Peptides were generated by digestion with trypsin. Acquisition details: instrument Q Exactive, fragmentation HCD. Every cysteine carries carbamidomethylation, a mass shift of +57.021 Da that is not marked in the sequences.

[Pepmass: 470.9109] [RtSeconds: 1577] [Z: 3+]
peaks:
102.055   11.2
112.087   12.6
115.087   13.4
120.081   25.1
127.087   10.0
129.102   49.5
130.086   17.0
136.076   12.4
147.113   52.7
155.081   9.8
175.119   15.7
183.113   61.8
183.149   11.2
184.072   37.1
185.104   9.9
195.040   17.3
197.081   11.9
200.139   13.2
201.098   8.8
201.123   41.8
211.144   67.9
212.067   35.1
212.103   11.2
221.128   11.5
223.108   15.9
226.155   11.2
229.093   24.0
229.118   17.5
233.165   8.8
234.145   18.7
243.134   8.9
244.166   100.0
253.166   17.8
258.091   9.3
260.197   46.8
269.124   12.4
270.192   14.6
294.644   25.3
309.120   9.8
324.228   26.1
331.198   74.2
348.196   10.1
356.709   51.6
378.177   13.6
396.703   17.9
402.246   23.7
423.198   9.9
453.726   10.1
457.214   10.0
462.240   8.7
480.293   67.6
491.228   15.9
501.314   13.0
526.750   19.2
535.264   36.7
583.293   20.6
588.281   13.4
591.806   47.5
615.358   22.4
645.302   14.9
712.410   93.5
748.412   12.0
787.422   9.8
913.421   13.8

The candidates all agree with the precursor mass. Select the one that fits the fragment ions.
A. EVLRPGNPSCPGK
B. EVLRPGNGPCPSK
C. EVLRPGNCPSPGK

B

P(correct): 99%
Peak labels:
  331.198 y(3)
  480.293 b(4)-18
  147.113 y(1)
  129.102 y(1)-18
  591.806 y(11)(2+)
  201.123 a(2)
  535.264 y(10)(2+)
  294.644 y(5)(2+)
  229.093 int. GNG
  583.293 y(11)-17(2+)
  526.750 y(10)-17(2+)
  234.145 y(2)
  229.118 b(2)
  130.086 y(1)-17
  491.228 y(4)
  645.302 y(6)
  913.421 y(9)
  588.281 y(5)
  112.087 imm. R-17
  269.124 int. PGN
  748.412 b(7)-18
  102.055 a(1)
  457.214 y(9)(2+)
  423.198 int. PGNGP